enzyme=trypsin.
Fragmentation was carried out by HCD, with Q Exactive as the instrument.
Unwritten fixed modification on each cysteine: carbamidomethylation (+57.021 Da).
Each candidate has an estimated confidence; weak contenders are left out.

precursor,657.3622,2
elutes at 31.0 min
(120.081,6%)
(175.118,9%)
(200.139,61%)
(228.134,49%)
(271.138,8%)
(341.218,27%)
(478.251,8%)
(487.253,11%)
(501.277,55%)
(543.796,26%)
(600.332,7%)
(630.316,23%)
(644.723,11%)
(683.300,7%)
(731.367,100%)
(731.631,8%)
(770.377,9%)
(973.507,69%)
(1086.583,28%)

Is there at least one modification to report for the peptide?
Yes. To be listed: a diglycine remnant of ubiquitin on K4.

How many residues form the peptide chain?
10 residues in total.

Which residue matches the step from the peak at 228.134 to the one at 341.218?
Spacing 113.084 -> leucine or isoleucine (L/I), residue mass 113.084.

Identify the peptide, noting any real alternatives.
NLLK(+114.04)TEPTQR - 0.99

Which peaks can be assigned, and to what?
- y1, 175.118
- a2, 200.139
- b2, 228.134
- b3, 341.218
- y7-H2O²⁺, 478.251
- y7²⁺, 487.253
- y4, 501.277
- y8²⁺, 543.796
- y9²⁺, 600.332
- y5, 630.316
- y6, 731.367
- y7, 973.507
- y8, 1086.583